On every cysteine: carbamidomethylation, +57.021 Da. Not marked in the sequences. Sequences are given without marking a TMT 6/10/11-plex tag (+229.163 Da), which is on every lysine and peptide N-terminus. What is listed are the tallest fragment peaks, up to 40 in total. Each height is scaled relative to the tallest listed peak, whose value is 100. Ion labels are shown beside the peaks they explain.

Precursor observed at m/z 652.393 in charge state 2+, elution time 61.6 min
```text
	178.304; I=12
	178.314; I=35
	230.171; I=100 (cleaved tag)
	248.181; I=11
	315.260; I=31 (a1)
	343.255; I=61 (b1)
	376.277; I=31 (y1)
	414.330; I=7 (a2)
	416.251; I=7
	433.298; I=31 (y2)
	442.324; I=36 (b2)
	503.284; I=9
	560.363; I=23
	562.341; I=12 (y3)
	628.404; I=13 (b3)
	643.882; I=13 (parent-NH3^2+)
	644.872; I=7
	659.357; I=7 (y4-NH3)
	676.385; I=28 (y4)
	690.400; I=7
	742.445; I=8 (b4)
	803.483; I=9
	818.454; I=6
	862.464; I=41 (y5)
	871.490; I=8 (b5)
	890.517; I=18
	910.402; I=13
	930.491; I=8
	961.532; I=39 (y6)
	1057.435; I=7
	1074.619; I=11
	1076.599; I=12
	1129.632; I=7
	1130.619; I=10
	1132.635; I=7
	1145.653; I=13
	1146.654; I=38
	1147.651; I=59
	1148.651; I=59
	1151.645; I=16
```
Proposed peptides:
- IVWNEGK 99%
Chemical formula: C55[13C]8H100N12[15N]2O15 | Explained intensity: 54% | Bonds covered: 6 of 6 | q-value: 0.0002 | Stretches of unproven order: none
Likely co-fragmented peptide: WSLNAEK, charge 2, m/z 653.38; its peaks: b2 503.284, y4 690.400, y5 803.483, y6 890.517, b6 930.491

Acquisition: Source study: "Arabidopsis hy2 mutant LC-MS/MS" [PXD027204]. The sample comes from Arabidopsis thaliana. Recorded for this sample: strain: Col-4; material: seedlings; genotype: wild type; medium: half-strength Murashige and Skoog, 1% sucrose, agar; fraction: 5. Protease used: trypsin. Which instrument and fragmentation? Orbitrap Fusion Lumos and HCD.